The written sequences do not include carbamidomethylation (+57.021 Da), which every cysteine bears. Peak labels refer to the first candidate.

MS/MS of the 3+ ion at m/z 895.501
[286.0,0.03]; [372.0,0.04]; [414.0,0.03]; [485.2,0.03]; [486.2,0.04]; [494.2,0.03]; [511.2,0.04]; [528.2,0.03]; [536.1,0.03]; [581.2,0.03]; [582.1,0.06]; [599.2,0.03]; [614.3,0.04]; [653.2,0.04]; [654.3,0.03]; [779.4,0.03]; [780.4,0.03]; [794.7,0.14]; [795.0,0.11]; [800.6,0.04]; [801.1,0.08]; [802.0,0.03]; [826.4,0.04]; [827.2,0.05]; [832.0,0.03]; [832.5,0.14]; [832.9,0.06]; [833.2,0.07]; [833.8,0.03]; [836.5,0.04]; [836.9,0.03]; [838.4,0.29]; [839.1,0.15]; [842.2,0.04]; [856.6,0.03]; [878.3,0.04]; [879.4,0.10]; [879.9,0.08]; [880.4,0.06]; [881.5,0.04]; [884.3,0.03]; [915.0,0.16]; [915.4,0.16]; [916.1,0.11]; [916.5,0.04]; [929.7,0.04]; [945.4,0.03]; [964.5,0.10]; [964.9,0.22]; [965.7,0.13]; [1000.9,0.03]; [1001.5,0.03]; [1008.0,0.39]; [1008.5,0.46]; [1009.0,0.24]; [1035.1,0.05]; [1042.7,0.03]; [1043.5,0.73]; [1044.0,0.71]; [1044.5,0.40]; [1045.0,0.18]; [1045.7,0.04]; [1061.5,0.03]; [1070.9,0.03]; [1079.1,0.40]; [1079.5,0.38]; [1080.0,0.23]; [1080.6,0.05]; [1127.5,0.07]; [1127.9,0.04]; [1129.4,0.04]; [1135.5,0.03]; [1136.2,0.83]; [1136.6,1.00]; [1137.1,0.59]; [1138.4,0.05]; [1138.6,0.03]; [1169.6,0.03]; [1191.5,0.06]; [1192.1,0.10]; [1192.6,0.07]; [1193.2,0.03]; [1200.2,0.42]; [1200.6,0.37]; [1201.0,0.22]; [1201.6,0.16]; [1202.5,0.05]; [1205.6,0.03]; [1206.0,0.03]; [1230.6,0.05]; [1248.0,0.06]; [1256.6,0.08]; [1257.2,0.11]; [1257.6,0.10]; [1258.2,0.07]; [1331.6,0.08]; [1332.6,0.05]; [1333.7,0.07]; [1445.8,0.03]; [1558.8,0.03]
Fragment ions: 485.2 y(4), 614.3 y(5), 929.7 y(8), 1230.6 y(11), 1331.6 y(12), 779.4 y(14) 2+, 879.4 y(16) 2+, 915.0 y(17) 2+, 964.9 y(18) 2+, 1008.5 y(19) 2+, 1043.5 y(20) 2+, 1079.1 y(21) 2+, 1136.6 y(22) 2+, 1200.2 y(23) 2+, 1257.2 y(24) 2+, 528.2 b(5), 599.2 b(6), 1127.5 b(12), 794.7 y(23)-H2O 3+, 838.4 b(9)-H2O or y(24) 3+, 1332.6 y(12) 13C
ID: TALQNAASVASLLITTEAMIAELPKK
Match confidence: 0.99
PTMs: none | Calculated monoisotopic mass: 2683.4830 Da | Explained intensity: 35% | Bond coverage: 15 of 25 | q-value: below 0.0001 | Measured neutral mass: 2683.481 Da

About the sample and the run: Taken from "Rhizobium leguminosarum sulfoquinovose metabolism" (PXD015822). Sample source (organism): Rhizobium cf. leguminosarum. Experimental condition: material: whole cell lysate; treatment: sulfoquinovose. Cleavage enzyme: trypsin. MS2 spectra: CID, acquired on LTQ Orbitrap Elite. Low-resolution MS/MS; allow 0.5 m/z on fragment masses.